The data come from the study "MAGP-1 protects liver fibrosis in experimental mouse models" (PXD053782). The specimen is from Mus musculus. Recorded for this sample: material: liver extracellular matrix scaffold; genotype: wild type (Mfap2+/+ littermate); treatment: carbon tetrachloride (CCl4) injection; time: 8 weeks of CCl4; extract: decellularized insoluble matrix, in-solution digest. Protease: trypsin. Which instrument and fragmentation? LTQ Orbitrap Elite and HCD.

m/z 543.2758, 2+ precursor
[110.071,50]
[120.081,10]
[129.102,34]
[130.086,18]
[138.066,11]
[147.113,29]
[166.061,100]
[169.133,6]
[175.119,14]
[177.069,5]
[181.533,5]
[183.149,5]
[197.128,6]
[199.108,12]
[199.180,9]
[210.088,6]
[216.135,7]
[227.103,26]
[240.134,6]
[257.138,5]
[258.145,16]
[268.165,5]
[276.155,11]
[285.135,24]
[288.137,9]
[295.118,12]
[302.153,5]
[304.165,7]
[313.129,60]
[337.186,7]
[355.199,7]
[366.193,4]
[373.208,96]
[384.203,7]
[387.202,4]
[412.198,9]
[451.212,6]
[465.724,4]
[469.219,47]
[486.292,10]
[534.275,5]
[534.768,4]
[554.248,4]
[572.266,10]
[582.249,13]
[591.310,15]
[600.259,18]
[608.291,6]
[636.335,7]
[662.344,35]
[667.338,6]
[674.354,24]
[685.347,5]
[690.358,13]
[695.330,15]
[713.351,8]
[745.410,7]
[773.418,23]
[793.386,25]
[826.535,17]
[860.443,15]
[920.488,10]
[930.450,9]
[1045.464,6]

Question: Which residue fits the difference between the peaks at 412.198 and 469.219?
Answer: Delta = 57.021; match: glycine (G) (residue mass 57.021).

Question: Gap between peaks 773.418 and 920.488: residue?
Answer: The spacing of 147.070 matches phenylalanine (F), whose residue mass is 147.068.

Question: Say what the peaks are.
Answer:
  147.113 y(1)
  276.155 y(2)
  373.208 y(3)
  486.292 y(4)
  674.354 y(6)
  773.418 y(7)
  920.488 y(8)
  166.061 b(1)
  313.129 b(2)
  412.198 b(3)
  469.219 b(4)
  600.259 b(5)
  713.351 b(6)
  129.102 y(1)-H2O
  130.086 y(1)-NH3
  258.145 y(2)-H2O
  355.199 y(3)-H2O
  295.118 b(2)-H2O
  451.212 b(4)-H2O
  582.249 b(5)-H2O
  695.330 b(6)-H2O
  138.066 a(1)
  285.135 a(2)
  384.203 a(3)
  572.266 a(5)
  685.347 a(6)
  534.275 prec-H2O++
  534.768 prec-NH3++
  199.108 PE-CO internal
  227.103 PE internal
  288.137 VGM internal
  302.153 GML internal
  304.165 FVG internal
  110.071 immonium H
  120.081 immonium F

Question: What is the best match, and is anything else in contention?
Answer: (+27.99)-HFVGMLPEK
Posterior probability: 90%

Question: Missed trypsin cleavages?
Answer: There are none.